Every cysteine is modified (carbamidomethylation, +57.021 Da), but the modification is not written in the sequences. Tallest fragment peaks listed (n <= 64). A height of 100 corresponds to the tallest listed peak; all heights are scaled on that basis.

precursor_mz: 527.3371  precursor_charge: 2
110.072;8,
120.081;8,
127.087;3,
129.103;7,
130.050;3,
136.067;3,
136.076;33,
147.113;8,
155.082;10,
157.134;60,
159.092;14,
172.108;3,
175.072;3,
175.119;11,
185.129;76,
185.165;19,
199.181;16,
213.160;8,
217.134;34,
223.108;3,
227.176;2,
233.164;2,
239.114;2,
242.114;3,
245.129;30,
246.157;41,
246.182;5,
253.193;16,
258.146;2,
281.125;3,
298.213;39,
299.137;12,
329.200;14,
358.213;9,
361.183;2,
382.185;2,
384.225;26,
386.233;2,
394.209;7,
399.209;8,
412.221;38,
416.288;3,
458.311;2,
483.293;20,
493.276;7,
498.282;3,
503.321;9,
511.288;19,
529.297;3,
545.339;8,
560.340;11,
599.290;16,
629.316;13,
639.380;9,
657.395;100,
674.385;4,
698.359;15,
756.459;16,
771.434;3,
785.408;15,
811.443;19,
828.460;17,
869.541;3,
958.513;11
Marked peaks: y1+ +K at 147.113 | y2+ +V at 246.182 | y4+ +GL at 416.288 | y5+ +S at 503.321 | y6+ +G at 560.340 | y7+ +P at 657.395 | y7++ at 329.200 | y8+ +V at 756.459 | y9+ +I at 869.541 | b2+ +AL at 185.129 | b3+ +I at 298.213 | y1-H2O+ at 129.103 | y7-H2O+ at 639.380 | a2+ at 157.134 | internal-PGS at 242.114 | internal-SGL at 258.146 | internal-PGSG at 299.137 | internal-PGSGL at 412.221 | internal-PGSGLV at 511.288
Candidate: ALIVPGSGLVK
How sure: very high, 99%
Calculated mass: 1052.6594 Da
Precursor mass error: +0.3 ppm
Matched intensity: 47%
From protein: 3-isopropylmalate dehydratase (leu-2, Q7RZ87)
Residues: 388-398
Order not fixed by the main ion series: A1-L2, G8-L9

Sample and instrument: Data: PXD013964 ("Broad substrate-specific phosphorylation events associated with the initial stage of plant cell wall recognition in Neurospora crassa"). This one is from Neurospora crassa. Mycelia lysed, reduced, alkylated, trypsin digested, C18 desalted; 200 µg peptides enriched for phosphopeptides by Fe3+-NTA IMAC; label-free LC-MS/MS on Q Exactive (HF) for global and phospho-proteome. Recorded for this sample: strain: FGSC 2489; genotype: wild type; medium: Vogel's salts, pre-grown on 2% sucrose; treatment: cellobiose; dose: 0.5%; time: 2 minute. Protease used: trypsin.